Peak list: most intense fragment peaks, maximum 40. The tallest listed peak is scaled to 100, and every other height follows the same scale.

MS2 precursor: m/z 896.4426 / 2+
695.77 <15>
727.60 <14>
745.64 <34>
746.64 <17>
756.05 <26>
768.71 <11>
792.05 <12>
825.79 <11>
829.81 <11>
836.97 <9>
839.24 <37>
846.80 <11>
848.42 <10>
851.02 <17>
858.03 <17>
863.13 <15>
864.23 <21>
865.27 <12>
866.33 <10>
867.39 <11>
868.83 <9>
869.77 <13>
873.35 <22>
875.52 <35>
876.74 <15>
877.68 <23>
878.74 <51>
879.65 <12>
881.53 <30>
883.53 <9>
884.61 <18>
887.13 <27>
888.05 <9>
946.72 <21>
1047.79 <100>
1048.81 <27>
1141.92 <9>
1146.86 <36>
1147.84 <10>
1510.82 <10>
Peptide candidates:
- DATDDKVTAESAQATLR [very likely]
Modified residues: none
Mass error: +3.4 ppm
Share of listed intensity explained: 43%
Bonds covered: 7 of 16
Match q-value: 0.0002
Peak identities: y10 (1047.79), y16++ (839.24), y11 (1146.86), y8 (875.52), b7 (745.64), y10 M+1 (1048.81), y9 (946.72), y7 (746.64), y13++ (695.77), b7-H2O (727.60), y11 M+1 (1147.84)

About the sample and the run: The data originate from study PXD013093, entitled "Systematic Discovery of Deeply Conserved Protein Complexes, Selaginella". Taxon: Selaginella moellendorffii. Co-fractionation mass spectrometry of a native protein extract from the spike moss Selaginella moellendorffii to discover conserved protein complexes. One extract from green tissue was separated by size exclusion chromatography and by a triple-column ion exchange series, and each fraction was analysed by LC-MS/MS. Sample details: run type: fraction series; material: green tissue; extract: native protein extract, size exclusion chromatography; fraction: SEC fraction 20. Protein cleavage by trypsin. Instrument = Orbitrap Fusion Lumos. Fragment masses are of low resolution, good to about 0.5 m/z.